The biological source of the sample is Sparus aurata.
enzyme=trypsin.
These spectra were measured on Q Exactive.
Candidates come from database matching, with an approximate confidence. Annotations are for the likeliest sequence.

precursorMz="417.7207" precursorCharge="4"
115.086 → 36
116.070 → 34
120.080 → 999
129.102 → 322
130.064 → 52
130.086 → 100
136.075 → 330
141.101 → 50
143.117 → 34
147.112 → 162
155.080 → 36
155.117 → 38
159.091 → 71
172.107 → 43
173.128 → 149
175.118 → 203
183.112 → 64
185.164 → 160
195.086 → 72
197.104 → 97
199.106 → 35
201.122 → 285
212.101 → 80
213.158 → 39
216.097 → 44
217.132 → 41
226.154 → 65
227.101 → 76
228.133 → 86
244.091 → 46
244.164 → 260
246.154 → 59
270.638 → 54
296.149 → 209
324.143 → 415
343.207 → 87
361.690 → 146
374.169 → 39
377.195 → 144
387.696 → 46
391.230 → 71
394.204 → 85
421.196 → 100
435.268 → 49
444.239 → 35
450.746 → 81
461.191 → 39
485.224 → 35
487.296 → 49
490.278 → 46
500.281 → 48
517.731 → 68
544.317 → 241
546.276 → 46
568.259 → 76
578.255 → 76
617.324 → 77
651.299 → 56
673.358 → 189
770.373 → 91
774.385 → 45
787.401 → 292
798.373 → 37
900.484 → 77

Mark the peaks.
147.112 = y1 +K, 244.164 = y2 +P, 487.296 = y4 +SR, 544.317 = y5 +G, 673.358 = y6 +E, 787.401 = y7 +N, 394.204 = y7^2+, 900.484 = y8 +I, 450.746 = y8^2+, 500.281 = y9^2+ +V, 324.143 = b2 +HW, 421.196 = b3 +P, 568.259 = b4 +F, 129.102 = y1-18, 130.086 = y1-17, 226.154 = y2-18, 770.373 = y7-17, 651.299 = b5-18, 296.149 = a2, 173.128 = TV-28 internal, 183.112 = TV-18 internal, 185.164 = VI-28 internal, 201.122 = TV internal, 213.158 = VI internal, 216.097 = NE-28 internal, 228.133 = IN internal, 244.091 = NE internal, 120.080 = immonium F, 159.091 = immonium W

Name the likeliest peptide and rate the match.
HWPFTVINEGSRPK, confident

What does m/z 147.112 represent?
m/z 147.112: y1, the last residue (K), charge 1+.

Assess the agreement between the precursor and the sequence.
The theoretical m/z is 417.7218, which gives an error of -2.6 ppm.

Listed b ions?
b2, b3 and b4.